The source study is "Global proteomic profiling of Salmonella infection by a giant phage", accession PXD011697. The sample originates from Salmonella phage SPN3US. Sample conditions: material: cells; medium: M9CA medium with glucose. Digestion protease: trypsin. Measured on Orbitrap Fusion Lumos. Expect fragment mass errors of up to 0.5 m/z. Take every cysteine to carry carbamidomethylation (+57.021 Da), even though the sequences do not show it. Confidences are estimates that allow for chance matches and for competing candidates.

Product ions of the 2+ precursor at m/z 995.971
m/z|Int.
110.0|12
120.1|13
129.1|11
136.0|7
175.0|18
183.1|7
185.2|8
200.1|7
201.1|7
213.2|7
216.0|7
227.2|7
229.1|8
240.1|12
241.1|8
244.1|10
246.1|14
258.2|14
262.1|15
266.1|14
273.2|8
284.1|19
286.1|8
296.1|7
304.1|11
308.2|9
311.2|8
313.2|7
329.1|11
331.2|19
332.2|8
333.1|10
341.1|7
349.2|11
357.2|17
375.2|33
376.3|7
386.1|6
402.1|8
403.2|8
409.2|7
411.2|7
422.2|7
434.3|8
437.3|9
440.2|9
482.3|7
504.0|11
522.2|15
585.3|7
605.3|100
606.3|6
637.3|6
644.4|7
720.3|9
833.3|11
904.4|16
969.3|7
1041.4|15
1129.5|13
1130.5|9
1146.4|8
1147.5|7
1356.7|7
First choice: [Acetyl]-TCAFIDAEHALDPVYAR (probable, 85%)
Formula: C88H131N23O28S
Monoisotopic mass: 1989.9255 Da
Intensity explained: 47%
Backbone bonds with an ion: 12 of 16
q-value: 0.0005
What each peak is: 110.0 (imm H); 120.1 (imm F); 136.0 (imm Y); 175.0 (y1); 229.1 (y2-NH3); 246.1 (y2); 286.1 (b2-H2O); 304.1 (b2); 357.2 (b3-H2O); 375.2 (b3); 376.3 (b3 isotope); 409.2 (y3); 504.0 (b4-H2O); 522.2 (b4); 605.3 (y5); 606.3 (y5 isotope); 720.3 (y6); 833.3 (y7); 904.4 (y8); 1041.4 (y9); 1356.7 (y12)